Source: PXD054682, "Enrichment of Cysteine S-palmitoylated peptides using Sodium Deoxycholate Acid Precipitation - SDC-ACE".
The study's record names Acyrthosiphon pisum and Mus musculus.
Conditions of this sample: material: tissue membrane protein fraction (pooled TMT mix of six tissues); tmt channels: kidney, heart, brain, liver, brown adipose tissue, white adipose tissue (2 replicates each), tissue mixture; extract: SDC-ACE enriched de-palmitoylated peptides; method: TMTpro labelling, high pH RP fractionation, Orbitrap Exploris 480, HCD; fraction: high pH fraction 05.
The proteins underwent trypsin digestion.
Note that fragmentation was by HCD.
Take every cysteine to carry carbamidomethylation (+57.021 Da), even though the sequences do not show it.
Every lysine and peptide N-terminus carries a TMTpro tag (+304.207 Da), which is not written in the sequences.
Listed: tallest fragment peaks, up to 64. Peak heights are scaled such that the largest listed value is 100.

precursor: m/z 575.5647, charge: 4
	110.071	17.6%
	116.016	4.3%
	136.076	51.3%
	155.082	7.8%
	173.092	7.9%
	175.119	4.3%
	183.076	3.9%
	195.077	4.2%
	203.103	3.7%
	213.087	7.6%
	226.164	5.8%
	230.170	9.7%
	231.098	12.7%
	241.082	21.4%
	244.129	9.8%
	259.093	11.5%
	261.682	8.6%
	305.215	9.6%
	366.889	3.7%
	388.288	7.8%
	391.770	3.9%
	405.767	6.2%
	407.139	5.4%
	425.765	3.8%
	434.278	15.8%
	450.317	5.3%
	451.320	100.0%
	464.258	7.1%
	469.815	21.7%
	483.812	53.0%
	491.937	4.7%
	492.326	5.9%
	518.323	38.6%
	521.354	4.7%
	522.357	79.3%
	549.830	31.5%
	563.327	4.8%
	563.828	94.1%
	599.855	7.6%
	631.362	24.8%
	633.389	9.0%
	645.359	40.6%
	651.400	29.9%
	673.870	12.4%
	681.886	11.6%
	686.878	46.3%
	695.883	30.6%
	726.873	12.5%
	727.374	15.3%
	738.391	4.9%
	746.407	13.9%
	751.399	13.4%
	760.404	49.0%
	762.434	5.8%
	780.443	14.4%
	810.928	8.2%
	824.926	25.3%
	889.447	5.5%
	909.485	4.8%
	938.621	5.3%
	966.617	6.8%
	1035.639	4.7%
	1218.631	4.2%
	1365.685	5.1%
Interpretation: RHLVGVCYTEEEAK
Confidence: 99%
Formula: C88[13C]14H165N23[15N]4O30S
Explained intensity: 72%
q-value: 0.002
Order not shown by the fragments: R1-V4
Peak annotations:
451.320,y1
563.828,b7++
522.357,y2
483.812,b6++
136.076,imm Y
760.404,b10++
686.878,b9-H2O++
645.359,b8++
695.883,b9++
651.400,y3
824.926,b11++
241.082,internal EE-H2O
110.071,imm H
434.278,b5++
780.443,y4
751.399,b10-H2O++
231.098,internal TE
259.093,internal EE
305.215,cleaved tag
633.389,y3-H2O
261.682,y2++
213.087,internal TE-H2O
464.258,b9+++
966.617,b6
405.767,b4++
226.164,y1++
762.434,y4-H2O
889.447,b12++
938.621,a6
909.485,y5
425.765,b5-NH3++
203.103,internal TE-CO